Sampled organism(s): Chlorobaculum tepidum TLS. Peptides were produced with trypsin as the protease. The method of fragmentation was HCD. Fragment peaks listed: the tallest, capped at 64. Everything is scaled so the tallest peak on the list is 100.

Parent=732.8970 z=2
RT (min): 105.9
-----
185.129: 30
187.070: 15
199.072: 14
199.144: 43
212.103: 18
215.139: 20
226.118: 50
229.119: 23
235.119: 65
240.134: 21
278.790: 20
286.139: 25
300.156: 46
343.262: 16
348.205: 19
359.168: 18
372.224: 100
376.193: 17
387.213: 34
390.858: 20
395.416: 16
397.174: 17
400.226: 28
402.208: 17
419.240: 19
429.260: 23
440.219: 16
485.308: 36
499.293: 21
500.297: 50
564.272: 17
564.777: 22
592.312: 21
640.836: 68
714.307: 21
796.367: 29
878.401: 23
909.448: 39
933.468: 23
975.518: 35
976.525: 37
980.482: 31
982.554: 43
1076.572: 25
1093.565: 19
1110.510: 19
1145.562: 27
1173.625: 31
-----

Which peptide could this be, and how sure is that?
ALPHLM(+15.99)VSDLPQK
Probability correct: 0.99

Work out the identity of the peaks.
372.224: y_3
485.308: y_4
933.468: y_8
592.312: y_10++
640.836: y_11++
185.129: b_2
419.240: b_4
980.482: b_9
1093.565: b_10
982.554: y_9-CH4SO
348.205: internal-LPH

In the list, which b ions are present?
b2, b4, b9 and b10.